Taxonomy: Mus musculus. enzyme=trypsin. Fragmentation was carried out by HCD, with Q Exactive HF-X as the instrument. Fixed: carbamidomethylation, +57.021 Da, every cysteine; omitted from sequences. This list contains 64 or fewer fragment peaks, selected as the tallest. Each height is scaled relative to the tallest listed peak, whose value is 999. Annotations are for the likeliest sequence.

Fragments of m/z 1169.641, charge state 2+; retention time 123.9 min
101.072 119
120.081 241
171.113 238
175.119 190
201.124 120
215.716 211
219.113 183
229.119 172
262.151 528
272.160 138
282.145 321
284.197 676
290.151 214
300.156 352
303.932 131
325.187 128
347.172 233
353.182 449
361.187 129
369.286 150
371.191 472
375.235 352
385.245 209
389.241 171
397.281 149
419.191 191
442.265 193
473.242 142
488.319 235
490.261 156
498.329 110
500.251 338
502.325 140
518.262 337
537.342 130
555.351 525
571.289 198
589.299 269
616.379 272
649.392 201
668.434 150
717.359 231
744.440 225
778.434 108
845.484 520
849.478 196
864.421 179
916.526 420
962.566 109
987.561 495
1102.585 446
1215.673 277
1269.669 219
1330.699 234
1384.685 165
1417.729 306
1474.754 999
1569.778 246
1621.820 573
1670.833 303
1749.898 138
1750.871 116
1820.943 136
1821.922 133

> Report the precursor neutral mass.
(m/z − 1.00728) × 2 = 2337.267 Da.

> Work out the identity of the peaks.
- 284.20: b3+
- 555.35: b6+
- 1670.83: y15+
- 1569.78: y14+
- 120.08: immonium F
- 171.11: b2+
- 1269.67: y11+
- 385.25: internal-LITG
- 649.39: y5+
- 849.48: y7+
- 389.24: y3+
- 1384.69: y12+
- 668.43: b7+
- 369.29: a4+
- 397.28: b4+
- 502.33: y4+
- 272.16: internal-ITG
- 537.34: b6-H2O+
- 101.07: immonium Q
- 498.33: b5+
- 962.57: y8+
- 778.43: y6+

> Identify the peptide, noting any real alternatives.
VALITGITGQDGSYLAEFLLEK
Posterior probability: 90%
Probably co-isolated: EVAAFAQFGSDLDAATQQLLSR, 2+, precursor 1169.58. Ions: y1+ 175.12, b2+ 229.12, y2+ 262.15, b3+ 300.16, b4+ 371.19, y3+ 375.24, y4+ 488.32, b5+ 518.26, b6+ 589.30, y5+ 616.38, b7+ 717.36, y6+ 744.44, y7+ 845.48, b8+ 864.42, y8+ 916.53, y9+ 987.56, y10+ 1102.59, y11+ 1215.67, y12+ 1330.70, y13+ 1417.73, y14+ 1474.75, y15+ 1621.82